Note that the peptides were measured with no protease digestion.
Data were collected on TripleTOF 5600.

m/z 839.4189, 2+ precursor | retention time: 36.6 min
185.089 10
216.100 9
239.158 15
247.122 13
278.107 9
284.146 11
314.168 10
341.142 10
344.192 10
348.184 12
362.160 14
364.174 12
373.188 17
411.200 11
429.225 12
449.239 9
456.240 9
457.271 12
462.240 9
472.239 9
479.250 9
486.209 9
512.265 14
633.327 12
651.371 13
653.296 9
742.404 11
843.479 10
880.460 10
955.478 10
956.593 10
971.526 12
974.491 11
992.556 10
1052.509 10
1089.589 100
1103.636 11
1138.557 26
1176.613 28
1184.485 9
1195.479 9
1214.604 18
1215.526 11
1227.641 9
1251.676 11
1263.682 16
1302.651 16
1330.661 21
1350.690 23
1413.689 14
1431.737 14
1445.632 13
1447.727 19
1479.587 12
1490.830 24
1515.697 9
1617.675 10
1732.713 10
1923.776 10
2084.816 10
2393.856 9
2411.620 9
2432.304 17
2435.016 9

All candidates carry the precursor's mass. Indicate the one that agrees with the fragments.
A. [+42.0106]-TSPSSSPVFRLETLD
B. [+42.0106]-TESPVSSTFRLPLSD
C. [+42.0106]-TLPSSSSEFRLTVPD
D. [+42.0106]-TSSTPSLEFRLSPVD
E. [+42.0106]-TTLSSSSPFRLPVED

Chosen: A ([+42.0106]-TSPSSSPVFRLETLD). How many b and y ions match? 8 for A, 0 for B, 1 for C, 1 for D and 1 for E.

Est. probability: 99%
What each peak is: 992.556 is y8, 1089.589 is y9, 1176.613 is y10, 1263.682 is y11, 1330.661 is b12, 1350.690 is y12, 1413.689 is b13-H2O, 1431.737 is b13, 1447.727 is y13